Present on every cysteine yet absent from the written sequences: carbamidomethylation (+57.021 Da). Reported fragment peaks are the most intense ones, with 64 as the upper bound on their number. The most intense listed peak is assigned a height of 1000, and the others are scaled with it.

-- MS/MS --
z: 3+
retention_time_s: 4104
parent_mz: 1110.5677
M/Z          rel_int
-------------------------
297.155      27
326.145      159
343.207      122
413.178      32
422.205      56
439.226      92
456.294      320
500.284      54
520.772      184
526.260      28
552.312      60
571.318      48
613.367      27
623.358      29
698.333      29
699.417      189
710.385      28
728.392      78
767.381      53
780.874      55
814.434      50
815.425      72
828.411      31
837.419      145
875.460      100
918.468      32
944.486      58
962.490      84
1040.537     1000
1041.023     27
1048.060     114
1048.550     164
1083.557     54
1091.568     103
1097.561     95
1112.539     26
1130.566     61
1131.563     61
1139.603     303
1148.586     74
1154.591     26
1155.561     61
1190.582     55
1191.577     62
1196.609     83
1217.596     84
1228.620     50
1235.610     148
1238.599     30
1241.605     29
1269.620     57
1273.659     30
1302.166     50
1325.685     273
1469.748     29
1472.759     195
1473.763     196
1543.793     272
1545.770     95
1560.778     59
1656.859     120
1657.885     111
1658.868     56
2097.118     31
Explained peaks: none
Putative IDs: no peptide assigned
Precursor neutral mass: 3328.681 Da

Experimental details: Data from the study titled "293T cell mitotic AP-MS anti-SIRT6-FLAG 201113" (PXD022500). Sample source (organism): Homo sapiens. Sample conditions: strain: HEK293T; material: cells; treatment: paclitaxel (mitotic arrest); time: mitosis; medium: DMEM with 10% fetal bovine serum; extract: anti-FLAG immunoprecipitation, in-gel digest. Proteins were cut into peptides with trypsin. Peptides were fragmented with HCD and the spectra were recorded on Q Exactive HF.